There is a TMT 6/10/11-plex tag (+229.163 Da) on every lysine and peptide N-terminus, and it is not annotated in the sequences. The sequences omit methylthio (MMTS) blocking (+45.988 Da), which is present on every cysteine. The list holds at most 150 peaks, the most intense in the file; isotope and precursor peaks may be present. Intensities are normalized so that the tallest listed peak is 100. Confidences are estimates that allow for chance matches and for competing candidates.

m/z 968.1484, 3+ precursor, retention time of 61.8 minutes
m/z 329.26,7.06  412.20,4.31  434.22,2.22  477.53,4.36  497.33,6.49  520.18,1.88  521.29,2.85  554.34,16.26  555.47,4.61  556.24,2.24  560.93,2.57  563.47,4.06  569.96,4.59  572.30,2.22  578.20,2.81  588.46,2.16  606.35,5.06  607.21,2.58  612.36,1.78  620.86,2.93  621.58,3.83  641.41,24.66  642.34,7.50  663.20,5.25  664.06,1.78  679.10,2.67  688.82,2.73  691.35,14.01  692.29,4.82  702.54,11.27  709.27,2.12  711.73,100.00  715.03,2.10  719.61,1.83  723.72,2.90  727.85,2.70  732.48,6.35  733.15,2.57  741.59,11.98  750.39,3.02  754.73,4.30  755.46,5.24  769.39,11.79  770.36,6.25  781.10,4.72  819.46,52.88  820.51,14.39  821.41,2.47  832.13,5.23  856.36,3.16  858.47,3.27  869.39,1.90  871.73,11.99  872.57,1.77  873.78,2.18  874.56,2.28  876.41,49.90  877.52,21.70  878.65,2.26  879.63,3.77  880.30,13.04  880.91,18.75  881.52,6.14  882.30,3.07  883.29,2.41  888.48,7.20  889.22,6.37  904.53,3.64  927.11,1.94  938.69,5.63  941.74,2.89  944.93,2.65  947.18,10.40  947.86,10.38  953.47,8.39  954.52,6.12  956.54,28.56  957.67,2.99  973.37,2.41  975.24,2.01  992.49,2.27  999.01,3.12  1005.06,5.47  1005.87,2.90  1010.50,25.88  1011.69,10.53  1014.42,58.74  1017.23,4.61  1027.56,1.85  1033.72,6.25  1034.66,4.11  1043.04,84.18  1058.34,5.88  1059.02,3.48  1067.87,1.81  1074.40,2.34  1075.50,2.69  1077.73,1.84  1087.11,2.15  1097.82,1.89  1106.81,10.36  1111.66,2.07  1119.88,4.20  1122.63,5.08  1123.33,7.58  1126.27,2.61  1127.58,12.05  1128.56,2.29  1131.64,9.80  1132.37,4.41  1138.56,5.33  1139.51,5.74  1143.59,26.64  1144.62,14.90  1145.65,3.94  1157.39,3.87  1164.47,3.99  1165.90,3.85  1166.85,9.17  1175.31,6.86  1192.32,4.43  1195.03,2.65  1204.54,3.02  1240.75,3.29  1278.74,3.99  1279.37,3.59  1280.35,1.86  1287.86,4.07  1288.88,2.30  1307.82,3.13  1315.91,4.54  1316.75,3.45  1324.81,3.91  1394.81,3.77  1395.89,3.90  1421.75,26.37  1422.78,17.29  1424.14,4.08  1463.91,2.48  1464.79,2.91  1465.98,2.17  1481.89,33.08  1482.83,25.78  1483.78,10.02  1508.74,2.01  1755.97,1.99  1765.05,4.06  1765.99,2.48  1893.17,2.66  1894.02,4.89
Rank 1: GFSGLQGPP[+15.9949]GPPGSPGEQGPSGASGPAGPR - fair, 80%; else GFSGLQGP[+15.9949]PGPPGSPGEQGPSGASGPAGPR - speculative, 5%
The peaks do not settle the modification site.
Protein match: Collagen alpha-1(I) chain (COL1A1, P02452) | Position in protein: 1112-1141
Interpreted peaks (best match):
329.26	y3
434.22	b2
497.33	y5
521.29	b3
554.34	y6
555.47	y6 iso1
641.41	y7
642.34	y7 iso1
691.35	b5
692.29	b5 iso1
702.54	y16-H2O^2
711.73	y16^2
741.59	b14^2
769.39	y9
770.36	y9 iso1
819.46	b6
820.51	b6 iso1
856.36	y10
858.47	b7-H2O
876.41	b7
877.52	b7 iso1
880.91	y20^2
947.18	b18^2
953.47	y11
954.52	y11 iso1
956.54	b8-NH3 or y22-H2O^2
992.49	y12-H2O
1010.50	y12
1011.69	y12 iso1
1014.42	y23^2
1106.81	y25^2
1131.64	b23^2
1138.56	y13
1143.59	b10
1144.62	b10 iso1
1240.75	b11
1394.81	b13
1395.89	b13 iso1
1421.75	y16
1422.78	y16 iso1
1481.89	b14
1482.83	b14 iso1
1508.74	y17

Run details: The sample derives from Homo sapiens. The digesting enzyme was trypsin. Run on Orbitrap Fusion Lumos, fragmented with CID. Fragment tolerance: 0.5 m/z.